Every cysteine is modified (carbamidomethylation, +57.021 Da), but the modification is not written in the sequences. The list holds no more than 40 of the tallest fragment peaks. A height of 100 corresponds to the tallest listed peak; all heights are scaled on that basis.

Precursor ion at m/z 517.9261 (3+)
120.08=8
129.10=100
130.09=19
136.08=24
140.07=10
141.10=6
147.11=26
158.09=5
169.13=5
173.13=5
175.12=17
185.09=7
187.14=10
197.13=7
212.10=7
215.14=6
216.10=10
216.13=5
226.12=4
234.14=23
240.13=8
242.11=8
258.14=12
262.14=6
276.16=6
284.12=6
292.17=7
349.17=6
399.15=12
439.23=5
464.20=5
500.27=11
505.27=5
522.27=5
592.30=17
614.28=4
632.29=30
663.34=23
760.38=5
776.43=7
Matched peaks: y1-H2O (129.10); y6 (632.29); y1 (147.11); immonium Y (136.08); y2 (234.14); y1-NH3 (130.09); int PADD (399.15); b2-H2O (212.10); int PAD (284.12); y3 (349.17); y7 (760.38); b4-H2O (439.23); y4 (464.20); y2-H2O (216.13); y6-H2O (614.28)
Top candidate: QTINTAYKPADDSK (0.90)
Precursor error: -0.8 ppm; Explained intensity: 56%; Backbone bonds with an ion: 6 of 13; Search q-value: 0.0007; Source protein: Flagellar hook-associated protein 2 (fliD, Q73MN6); Protein's organism: Treponema denticola; Neutral mass: 1550.756 Da
Probably mixed in: ASTLASGVSSR [z=2] - y1 (175.12); y5 (505.27); y6 (592.30); y7 (663.34); y8 (776.43)

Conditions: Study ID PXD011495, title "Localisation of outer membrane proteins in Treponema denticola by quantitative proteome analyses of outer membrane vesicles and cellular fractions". The sample was prepared from Treponema denticola ATCC 35405. Recorded for this sample: strain: ATCC 35405. enzyme=trypsin. Fragmentation was carried out by HCD, with Q Exactive as the instrument.